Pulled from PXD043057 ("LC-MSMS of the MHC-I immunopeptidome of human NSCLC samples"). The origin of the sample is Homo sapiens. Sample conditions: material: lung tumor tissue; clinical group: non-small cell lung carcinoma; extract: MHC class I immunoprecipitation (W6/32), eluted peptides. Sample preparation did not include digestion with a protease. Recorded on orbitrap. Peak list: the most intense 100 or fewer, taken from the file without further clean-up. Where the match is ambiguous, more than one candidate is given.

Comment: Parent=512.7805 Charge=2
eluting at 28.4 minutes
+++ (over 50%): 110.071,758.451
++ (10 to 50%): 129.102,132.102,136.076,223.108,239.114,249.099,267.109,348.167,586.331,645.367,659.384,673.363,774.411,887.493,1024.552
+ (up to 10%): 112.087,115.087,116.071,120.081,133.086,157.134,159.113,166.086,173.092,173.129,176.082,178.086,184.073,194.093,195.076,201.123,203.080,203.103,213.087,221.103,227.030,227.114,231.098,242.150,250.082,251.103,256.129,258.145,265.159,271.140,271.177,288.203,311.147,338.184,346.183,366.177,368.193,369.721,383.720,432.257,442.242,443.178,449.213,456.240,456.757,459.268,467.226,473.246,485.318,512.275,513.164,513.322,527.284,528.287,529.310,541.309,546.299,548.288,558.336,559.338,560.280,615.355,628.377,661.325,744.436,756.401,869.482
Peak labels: 132.102 y1 +L, 288.203 y2 +R, 459.268 y4 +GN, 558.336 y5 +V, 659.384 y6 +T, 758.451 y7 +V, 887.493 y8 +E, 267.109 b2 +HE, 366.177 b3 +V, 467.226 b4 +T, 271.177 y2-17, 442.242 y4-17, 541.309 y5-17, 869.482 y8-18, 249.099 b2-18, 348.167 b3-18, 449.213 b4-18, 548.288 b5-18, 239.114 a2, 338.184 a3, 1024.552 precursor, 173.129 int. VT-28, 201.123 int. VT, 258.145 int. TVG, 271.140 int. VGN, 110.071 imm. H, 112.087 imm. R-17, 559.338 y5 M+1
Proposed peptides:
- HEVTVGNRL: 0.99
Precursor mass error: +0.3 ppm
Share of listed intensity explained: 54%
Protein match: Gamma-aminobutyric acid receptor subunit pi (GABRP, O00591)
Protein positions: 131-139
Measured neutral mass: 1023.546 Da